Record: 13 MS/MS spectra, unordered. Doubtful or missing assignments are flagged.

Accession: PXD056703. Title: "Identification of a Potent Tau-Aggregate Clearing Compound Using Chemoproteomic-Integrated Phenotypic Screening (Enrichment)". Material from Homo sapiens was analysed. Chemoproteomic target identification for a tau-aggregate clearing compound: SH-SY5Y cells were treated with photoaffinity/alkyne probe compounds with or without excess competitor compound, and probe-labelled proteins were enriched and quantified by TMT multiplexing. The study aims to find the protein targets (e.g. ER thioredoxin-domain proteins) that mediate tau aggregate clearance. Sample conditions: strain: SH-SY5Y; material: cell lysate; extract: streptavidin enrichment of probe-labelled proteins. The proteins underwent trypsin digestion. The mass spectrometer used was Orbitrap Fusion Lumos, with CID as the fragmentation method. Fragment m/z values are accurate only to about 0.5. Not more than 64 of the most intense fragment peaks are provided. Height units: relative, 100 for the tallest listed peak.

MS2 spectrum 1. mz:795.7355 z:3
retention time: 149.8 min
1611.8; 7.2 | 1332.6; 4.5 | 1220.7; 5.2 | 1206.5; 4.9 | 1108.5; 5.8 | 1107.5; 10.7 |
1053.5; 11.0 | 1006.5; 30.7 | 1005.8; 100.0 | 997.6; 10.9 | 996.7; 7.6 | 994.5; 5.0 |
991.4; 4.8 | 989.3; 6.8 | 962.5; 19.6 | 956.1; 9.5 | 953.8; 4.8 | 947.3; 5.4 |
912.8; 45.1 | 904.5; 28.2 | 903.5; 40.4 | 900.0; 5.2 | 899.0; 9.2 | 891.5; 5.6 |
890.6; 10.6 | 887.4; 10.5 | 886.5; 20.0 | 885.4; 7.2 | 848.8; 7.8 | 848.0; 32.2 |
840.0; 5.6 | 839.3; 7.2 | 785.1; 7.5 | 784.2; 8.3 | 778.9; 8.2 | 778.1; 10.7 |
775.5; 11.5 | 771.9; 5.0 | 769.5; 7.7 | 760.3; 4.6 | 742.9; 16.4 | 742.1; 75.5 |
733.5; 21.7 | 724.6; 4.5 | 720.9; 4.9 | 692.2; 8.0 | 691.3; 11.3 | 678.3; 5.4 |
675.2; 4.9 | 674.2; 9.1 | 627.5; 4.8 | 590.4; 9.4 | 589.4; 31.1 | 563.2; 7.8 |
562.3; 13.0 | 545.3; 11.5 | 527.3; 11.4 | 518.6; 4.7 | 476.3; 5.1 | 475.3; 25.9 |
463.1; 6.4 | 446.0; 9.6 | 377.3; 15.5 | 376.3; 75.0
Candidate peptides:
- GGNYAVELVNDSLYDWNVK[TMT6plex] [0.99]
Fragment assignments: 376.3 = y1+ | 377.3 = y1+ isotope | 446.0 = y5++ or b5-NH3+ | 463.1 = b5+ | 475.3 = y2+ | 476.3 = y2+ isotope | 527.3 = y6++ | 545.3 = b6-NH3+ | 562.3 = b6+ | 589.4 = y3+ | 590.4 = y3+ isotope | 627.5 = y8++ | 674.2 = b7-NH3+ | 675.2 = b7-NH3+ isotope | 691.3 = b7+ | 742.1 = y10++ | 775.5 = y4+ | 848.0 = y12++ | 885.4 = b9-H2O+ | 886.5 = b9-NH3+ | 887.4 = b9-NH3+ isotope | 890.6 = y5+ | 891.5 = y5+ isotope | 899.0 = b16++ | 903.5 = b9+ | 904.5 = b9+ isotope | 912.8 = y13++ | 956.1 = b17++ | 962.5 = y14++ | 996.7 = b18-H2O++ | 997.6 = y15++ | 1005.8 = b18++ | 1053.5 = y6+ | 1332.6 = b13+

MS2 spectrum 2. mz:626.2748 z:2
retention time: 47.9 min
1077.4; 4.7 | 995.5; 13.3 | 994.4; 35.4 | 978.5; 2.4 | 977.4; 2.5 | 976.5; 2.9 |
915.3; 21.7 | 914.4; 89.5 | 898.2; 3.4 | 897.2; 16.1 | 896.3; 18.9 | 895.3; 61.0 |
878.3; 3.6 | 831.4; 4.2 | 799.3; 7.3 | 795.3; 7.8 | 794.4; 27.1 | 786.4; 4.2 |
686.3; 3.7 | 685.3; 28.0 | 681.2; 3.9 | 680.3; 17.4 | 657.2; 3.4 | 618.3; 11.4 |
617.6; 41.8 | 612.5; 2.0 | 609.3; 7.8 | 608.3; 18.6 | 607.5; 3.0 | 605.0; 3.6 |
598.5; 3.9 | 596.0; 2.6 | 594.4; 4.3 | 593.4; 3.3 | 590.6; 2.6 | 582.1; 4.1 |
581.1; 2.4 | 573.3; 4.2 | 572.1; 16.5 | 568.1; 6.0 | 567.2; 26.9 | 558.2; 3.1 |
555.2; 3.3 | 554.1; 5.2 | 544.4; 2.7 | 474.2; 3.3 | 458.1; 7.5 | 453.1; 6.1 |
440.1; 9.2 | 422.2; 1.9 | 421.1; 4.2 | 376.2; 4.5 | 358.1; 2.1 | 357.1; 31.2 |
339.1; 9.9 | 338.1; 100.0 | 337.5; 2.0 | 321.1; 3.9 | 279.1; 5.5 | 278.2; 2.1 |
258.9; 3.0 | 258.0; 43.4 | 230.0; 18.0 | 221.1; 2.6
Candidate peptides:
- DREGPPM[Oxidation]DYR [0.98]
Fragment assignments: 321.1 = y2-NH3+ | 338.1 = y2+ | 440.1 = b4-H2O+ | 453.1 = y3+ | 458.1 = b4+ | 617.6 = p-H2O++ | 680.3 = y5-NH3+ | 681.2 = y5-NH3+ isotope | 794.4 = y6+ | 795.3 = y6+ isotope | 799.3 = b7+ | 914.4 = b8+ | 915.3 = b8+ isotope | 1077.4 = b9+

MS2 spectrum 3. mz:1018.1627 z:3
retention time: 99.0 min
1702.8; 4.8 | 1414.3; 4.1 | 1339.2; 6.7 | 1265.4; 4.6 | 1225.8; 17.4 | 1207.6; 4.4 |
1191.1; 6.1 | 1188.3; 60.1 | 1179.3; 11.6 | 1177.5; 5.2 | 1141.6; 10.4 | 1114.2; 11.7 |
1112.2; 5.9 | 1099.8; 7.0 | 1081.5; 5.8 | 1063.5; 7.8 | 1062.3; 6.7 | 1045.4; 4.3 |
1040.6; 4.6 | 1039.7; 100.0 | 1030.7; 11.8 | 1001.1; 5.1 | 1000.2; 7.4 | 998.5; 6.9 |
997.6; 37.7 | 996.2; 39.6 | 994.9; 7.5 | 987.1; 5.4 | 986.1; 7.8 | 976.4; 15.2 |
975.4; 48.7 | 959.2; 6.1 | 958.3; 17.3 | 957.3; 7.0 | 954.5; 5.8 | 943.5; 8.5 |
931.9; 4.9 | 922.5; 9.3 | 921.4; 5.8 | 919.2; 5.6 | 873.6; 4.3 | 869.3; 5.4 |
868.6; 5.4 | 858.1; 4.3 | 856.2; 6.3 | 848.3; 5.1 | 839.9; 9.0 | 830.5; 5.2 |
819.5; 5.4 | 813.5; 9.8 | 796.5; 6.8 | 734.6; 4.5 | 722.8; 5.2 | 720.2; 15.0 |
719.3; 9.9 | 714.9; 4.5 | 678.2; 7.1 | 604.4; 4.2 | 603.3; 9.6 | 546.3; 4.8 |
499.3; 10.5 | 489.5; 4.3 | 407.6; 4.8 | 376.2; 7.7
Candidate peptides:
- M[Oxidation]QNNSSPSISPNTSFTSDGSPSPLGGIK[TMT6plex] [0.90]
Fragment assignments: 376.2 = y1+ | 499.3 = y8++ | 546.3 = y3+ | 603.3 = y4+ | 604.4 = y4+ isotope | 678.2 = b6+ | 813.5 = y6+ | 839.9 = y15++ | 958.3 = b9-NH3+ | 959.2 = b9-NH3+ isotope | 975.4 = b9+ | 976.4 = b9+ isotope | 996.2 = y18++ | 997.6 = y8+ | 998.5 = y8+ isotope | 1030.7 = y19-H2O++ | 1039.7 = y19++ | 1045.4 = b10-NH3+ | 1062.3 = b10+ | 1141.6 = y10+ | 1179.3 = y22-H2O++ | 1188.3 = y22++ | 1225.8 = b24++ | 1339.2 = b27++

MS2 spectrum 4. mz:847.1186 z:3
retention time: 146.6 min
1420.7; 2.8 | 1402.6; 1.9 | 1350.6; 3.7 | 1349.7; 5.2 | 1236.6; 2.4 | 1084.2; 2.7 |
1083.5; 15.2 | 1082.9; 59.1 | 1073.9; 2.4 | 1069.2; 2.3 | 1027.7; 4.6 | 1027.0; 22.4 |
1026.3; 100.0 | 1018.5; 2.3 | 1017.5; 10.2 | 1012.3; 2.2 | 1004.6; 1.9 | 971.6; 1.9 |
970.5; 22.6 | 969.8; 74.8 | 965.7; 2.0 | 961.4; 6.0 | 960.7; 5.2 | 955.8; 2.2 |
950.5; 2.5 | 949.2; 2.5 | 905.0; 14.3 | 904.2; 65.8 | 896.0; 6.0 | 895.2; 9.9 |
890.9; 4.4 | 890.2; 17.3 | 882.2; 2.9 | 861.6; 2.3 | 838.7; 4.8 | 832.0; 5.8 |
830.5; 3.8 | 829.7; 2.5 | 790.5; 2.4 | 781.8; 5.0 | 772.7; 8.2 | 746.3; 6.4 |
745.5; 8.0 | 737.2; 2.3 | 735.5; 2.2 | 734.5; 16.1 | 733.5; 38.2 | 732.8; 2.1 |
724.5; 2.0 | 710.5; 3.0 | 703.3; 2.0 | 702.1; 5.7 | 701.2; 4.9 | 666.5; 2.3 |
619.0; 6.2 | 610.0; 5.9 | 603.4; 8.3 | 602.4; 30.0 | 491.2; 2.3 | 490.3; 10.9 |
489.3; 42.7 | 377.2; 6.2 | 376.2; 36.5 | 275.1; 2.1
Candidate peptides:
- [TMT6plex]-IDSANMNDDITTSLRGLN[Deamidated]K[TMT6plex] as its M+2 isotope [0.75]
- [TMT6plex]-IDSAN[Deamidated]MNDDITTSLRGLNK[TMT6plex] as its M+2 isotope [0.05]
- [TMT6plex]-IDSANMN[Deamidated]DDITTSLRGLNK[TMT6plex] as its M+2 isotope [0.05]
Fragment assignments (best match): 376.2 = y1+ | 377.2 = y1+ isotope | 710.5 = b11++ | 781.8 = y12++ | 861.6 = b6+ | 904.2 = y14++ | 961.4 = y15++ | 1017.5 = y7+ | 1018.5 = y7+ isotope

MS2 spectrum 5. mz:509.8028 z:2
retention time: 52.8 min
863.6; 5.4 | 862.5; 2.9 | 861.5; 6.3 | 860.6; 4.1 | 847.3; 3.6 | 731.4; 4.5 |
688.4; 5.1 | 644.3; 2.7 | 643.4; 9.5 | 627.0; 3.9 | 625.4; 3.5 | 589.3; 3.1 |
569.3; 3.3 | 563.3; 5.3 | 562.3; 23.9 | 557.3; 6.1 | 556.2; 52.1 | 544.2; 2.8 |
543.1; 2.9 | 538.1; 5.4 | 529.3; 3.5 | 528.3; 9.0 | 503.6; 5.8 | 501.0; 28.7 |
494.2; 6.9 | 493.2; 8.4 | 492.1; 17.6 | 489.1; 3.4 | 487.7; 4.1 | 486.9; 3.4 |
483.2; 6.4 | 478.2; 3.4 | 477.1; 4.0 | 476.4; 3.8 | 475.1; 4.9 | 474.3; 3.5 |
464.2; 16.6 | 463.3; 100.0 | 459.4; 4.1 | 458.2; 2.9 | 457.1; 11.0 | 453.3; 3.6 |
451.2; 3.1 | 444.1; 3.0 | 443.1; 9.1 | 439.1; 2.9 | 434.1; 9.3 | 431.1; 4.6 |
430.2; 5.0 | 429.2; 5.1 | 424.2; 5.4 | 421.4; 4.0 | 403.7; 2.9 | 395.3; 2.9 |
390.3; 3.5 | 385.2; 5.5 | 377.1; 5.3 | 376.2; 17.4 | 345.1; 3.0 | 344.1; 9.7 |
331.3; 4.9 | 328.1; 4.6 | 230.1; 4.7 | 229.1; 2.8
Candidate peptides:
- LDDLVSK[TMT6plex] [0.99]
Fragment assignments: 229.1 = b2+ | 344.1 = b3+ | 376.2 = y1+ | 377.1 = y1+ isotope | 439.1 = b4-H2O+ | 457.1 = b4+ | 458.2 = b4+ isotope | 463.3 = y2+ | 464.2 = y2+ isotope | 501.0 = p-H2O++ | 528.3 = a5+ | 556.2 = b5+ | 557.3 = b5+ isotope | 562.3 = y3+ | 563.3 = y3+ isotope | 625.4 = b6-H2O+ | 643.4 = b6+ | 644.3 = b6+ isotope

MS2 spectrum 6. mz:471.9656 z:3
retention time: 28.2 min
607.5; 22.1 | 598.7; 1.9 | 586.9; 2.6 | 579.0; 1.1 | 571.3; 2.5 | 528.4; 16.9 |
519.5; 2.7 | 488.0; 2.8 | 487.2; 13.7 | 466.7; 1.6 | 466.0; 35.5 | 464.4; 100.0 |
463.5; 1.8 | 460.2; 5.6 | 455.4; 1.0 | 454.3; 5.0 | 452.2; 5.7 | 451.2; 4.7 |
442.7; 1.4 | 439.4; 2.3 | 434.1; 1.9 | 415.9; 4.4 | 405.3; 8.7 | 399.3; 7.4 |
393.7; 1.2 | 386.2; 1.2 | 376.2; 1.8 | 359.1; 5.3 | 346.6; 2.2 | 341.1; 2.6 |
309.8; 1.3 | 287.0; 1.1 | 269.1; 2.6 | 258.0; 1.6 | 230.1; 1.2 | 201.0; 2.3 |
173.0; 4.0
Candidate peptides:
- SLGTQPPK[TMT6plex]K[TMT6plex] [0.99]
Fragment assignments: 173.0 = a2+ | 201.0 = b2+ | 359.1 = b4+ | 405.3 = y7+++ | 415.9 = y3++ | 464.4 = y4++ | 466.0 = p-H2O+++ | 487.2 = b5+ | 488.0 = b5+ isotope | 528.4 = y5++ | 607.5 = y7++

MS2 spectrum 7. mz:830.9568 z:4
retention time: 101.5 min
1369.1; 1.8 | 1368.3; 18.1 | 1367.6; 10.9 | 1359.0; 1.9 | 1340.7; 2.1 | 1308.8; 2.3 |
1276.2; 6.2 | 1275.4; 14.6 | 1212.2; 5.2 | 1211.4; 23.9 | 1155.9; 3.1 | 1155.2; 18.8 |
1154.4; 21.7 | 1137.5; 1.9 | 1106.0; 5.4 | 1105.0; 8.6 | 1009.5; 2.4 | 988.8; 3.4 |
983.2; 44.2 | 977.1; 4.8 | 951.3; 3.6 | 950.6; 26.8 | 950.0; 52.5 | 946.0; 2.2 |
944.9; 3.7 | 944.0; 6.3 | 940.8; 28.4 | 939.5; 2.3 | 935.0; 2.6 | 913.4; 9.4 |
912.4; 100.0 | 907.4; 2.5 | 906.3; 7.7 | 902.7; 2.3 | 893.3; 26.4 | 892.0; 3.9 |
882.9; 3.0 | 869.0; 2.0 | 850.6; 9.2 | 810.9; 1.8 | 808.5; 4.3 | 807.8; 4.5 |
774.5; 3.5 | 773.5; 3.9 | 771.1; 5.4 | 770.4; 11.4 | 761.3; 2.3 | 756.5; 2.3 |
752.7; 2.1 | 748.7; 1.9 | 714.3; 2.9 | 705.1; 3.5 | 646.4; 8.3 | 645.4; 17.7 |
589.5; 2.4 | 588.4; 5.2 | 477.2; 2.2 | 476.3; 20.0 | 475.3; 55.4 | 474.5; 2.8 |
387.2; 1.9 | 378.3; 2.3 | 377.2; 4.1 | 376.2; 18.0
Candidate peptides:
- STGLILDSGATHTTAIPVHDGYVLQQGIVK[TMT6plex] [0.90]
Fragment assignments: 376.2 = y1+ | 377.2 = y1+ isotope | 475.3 = y2+ | 476.3 = y2+ isotope | 588.4 = y3+ | 589.5 = y3+ isotope | 645.4 = y4+ | 646.4 = y4+ isotope | 756.5 = y5-NH3+ | 770.4 = b16++ | 773.5 = y5+ | 950.0 = b28+++ | 950.6 = y25+++ | 1105.0 = b22++ | 1154.4 = b23++ | 1367.6 = b27++

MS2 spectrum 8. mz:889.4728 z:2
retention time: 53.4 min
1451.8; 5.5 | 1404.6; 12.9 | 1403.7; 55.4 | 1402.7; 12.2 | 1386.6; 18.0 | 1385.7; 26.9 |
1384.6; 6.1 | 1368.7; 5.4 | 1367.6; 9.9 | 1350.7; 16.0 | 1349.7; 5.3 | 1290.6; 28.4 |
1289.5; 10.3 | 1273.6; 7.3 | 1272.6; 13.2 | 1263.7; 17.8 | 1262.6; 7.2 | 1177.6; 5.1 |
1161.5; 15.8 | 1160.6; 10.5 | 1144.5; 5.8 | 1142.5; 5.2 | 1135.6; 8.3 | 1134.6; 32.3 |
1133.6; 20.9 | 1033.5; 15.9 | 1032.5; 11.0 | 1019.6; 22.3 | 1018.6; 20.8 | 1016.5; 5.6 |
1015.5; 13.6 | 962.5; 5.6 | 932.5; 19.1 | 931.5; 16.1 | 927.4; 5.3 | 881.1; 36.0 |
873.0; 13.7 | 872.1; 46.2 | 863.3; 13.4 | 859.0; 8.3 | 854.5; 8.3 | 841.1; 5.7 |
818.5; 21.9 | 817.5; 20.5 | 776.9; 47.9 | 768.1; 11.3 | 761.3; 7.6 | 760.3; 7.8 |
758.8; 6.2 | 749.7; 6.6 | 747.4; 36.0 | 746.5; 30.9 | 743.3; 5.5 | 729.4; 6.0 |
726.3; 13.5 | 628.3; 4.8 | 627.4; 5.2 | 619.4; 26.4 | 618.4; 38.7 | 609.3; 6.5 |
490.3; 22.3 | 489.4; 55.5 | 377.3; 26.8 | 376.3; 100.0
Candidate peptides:
- ILTTSEDSNAQEIK[TMT6plex] [0.99]
Fragment assignments: 376.3 = y1+ | 377.3 = y1+ isotope | 489.4 = y2+ | 490.3 = y2+ isotope | 618.4 = y3+ | 627.4 = b6-H2O+ | 726.3 = y11++ | 729.4 = y4-NH3+ | 743.3 = b7-NH3+ | 746.5 = y4+ | 760.3 = b7+ | 776.9 = y12++ | 817.5 = y5+ | 931.5 = y6+ | 1015.5 = b10-NH3+ | 1016.5 = b10-NH3+ isotope | 1018.6 = y7+ | 1032.5 = b10+ | 1133.6 = y8+ | 1142.5 = b11-H2O+ | 1160.6 = b11+ | 1262.6 = y9+ | 1272.6 = b12-NH3+ | 1273.6 = b12-NH3+ isotope | 1289.5 = b12+ | 1349.7 = y10+ | 1384.6 = b13-H2O+ | 1385.7 = b13-NH3+ | 1386.6 = b13-NH3+ isotope | 1402.7 = b13+

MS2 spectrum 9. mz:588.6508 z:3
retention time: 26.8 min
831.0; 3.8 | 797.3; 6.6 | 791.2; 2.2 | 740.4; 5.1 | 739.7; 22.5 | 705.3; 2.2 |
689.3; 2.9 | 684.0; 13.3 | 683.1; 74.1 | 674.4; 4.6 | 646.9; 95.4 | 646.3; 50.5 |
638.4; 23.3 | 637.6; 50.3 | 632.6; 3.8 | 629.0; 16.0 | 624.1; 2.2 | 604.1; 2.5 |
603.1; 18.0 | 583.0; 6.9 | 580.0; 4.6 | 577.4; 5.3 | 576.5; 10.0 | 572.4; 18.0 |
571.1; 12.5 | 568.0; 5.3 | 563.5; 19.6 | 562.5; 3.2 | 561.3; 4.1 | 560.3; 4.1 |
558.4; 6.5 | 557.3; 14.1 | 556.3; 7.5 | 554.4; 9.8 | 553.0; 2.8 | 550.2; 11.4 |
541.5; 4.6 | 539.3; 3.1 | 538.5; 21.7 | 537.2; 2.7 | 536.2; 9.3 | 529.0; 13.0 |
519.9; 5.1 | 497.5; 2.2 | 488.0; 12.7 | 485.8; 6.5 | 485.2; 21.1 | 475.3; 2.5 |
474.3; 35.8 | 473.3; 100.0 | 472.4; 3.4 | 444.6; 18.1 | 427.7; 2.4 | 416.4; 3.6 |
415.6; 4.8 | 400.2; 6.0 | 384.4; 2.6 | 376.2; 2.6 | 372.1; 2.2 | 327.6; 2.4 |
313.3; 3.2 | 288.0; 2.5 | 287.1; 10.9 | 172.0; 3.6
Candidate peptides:
- NGDIC[Carbamidomethyl]ETSGK[TMT6plex]PK[TMT6plex] [0.99]
Fragment assignments: 172.0 = b2+ | 287.1 = b3+ | 376.2 = y1+ | 400.2 = b4+ | 444.6 = y4++ | 473.3 = y2+ | 474.3 = y2+ isotope | 488.0 = y5++ | 538.5 = y6++ | 560.3 = b5+ | 603.1 = y7++ | 646.3 = b10++ | 683.1 = y8++ | 689.3 = b6+ | 739.7 = y9++

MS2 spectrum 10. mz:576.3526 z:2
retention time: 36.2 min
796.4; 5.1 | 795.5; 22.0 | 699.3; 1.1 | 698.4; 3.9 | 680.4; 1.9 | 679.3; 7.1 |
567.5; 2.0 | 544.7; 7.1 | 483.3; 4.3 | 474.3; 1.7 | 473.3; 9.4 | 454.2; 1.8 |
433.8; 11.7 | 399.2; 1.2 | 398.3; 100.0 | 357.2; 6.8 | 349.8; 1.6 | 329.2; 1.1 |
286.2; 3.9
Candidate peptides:
- SVVAPPGAPK[TMT6plex] [0.99]
Fragment assignments: 286.2 = b3+ | 357.2 = b4+ | 398.3 = y6++ | 433.8 = y7++ | 454.2 = b5+ | 473.3 = y2+ | 474.3 = y2+ isotope | 483.3 = y8++ | 679.3 = b8+ | 698.4 = y5+ | 699.3 = y5+ isotope | 795.5 = y6+ | 796.4 = y6+ isotope

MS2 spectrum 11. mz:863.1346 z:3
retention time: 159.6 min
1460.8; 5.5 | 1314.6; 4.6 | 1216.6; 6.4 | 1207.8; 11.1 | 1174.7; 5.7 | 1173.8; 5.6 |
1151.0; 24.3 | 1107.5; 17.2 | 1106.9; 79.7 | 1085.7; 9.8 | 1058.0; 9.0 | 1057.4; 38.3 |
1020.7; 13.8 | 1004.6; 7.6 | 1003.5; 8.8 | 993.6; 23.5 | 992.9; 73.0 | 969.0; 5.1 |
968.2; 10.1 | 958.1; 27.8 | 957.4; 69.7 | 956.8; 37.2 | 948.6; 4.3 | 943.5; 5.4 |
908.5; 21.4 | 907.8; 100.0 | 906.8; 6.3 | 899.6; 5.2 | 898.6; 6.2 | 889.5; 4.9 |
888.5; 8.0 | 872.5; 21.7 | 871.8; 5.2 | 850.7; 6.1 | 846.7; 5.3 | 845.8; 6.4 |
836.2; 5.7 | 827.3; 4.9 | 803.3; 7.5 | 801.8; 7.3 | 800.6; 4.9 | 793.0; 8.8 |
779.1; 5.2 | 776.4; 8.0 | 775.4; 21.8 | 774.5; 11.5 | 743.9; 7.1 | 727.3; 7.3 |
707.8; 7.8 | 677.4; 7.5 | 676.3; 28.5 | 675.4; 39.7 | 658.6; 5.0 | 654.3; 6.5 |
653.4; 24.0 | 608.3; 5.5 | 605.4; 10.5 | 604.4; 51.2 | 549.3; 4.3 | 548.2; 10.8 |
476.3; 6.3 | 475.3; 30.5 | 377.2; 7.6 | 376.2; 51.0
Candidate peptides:
- LSLEPLPC[Carbamidomethyl]YQLELDAAVAEVK[TMT6plex] [0.90]
Fragment assignments: 376.2 = y1+ | 377.2 = y1+ isotope | 475.3 = y2+ | 476.3 = y2+ isotope | 604.4 = y3+ | 605.4 = y3+ isotope | 653.4 = b6+ | 654.3 = b6+ isotope | 675.4 = y4+ | 774.5 = y5+ | 779.1 = b13++ | 907.8 = b16++ | 957.4 = b17++ | 968.2 = y15++ | 992.9 = b18++ | 1057.4 = b19++ | 1106.9 = b20++ | 1314.6 = b11+

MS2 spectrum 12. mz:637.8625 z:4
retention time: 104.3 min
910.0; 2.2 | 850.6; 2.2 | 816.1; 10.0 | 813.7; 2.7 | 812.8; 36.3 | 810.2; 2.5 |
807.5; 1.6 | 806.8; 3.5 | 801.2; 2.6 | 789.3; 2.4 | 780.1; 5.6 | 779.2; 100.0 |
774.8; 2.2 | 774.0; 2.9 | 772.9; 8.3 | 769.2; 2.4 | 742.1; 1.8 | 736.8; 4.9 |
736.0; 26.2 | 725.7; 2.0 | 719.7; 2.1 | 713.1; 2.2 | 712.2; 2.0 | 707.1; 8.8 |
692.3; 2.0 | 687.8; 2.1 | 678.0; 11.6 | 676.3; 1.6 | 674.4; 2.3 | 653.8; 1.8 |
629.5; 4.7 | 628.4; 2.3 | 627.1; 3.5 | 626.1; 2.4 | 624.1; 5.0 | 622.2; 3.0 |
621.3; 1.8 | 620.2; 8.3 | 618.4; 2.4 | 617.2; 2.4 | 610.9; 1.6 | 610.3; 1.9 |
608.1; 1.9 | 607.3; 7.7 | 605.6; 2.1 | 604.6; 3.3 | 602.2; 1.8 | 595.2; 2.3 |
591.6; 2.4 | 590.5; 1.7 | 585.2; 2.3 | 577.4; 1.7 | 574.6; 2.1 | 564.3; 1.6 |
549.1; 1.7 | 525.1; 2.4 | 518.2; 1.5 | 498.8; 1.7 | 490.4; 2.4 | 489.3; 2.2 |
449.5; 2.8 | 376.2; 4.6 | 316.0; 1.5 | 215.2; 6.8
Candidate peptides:
- ITESSLVEITEHK[TMT6plex]DFTLK[TMT6plex] [0.99]
Fragment assignments: 215.2 = b2+ | 376.2 = y1+ | 489.3 = y2+ | 678.0 = y13+++ | 707.1 = y14+++ | 736.0 = y15+++ | 772.9 = y16-H2O+++ | 779.2 = y16+++ | 812.8 = y17+++ | 910.0 = y11++

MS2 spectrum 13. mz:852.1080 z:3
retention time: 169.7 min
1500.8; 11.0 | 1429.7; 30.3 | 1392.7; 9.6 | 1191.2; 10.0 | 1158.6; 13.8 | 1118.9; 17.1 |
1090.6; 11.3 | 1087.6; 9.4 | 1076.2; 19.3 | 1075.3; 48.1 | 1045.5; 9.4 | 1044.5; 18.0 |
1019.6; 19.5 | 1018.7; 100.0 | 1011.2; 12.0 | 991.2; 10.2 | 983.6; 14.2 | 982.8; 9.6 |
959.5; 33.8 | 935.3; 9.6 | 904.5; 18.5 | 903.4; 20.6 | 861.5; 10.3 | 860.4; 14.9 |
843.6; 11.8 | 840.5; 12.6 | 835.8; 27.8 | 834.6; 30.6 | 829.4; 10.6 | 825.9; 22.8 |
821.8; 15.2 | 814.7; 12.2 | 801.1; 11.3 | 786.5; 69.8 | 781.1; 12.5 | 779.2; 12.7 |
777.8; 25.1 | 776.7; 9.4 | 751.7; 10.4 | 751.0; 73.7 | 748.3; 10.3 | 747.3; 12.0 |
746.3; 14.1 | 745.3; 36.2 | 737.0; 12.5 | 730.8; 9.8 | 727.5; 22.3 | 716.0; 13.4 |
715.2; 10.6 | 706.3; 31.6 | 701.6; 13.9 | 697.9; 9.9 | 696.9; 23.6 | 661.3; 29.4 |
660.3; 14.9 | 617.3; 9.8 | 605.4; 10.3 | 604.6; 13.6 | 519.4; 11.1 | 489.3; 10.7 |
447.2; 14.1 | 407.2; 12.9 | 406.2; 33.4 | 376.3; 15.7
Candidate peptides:
- [TMT6plex]-GSFINISQ[Deamidated]MIAC[Carbamidomethyl]VGQQAISGSR [0.75]
Fragment assignments: 406.2 = y4+ | 407.2 = y4+ isotope | 519.4 = y5+ | 617.3 = y12++ | 696.9 = b11++ | 829.4 = y8-NH3+ | 903.4 = y9+ | 1018.7 = b17++ | 1075.3 = b18++ | 1118.9 = b19++ | 1392.7 = b11+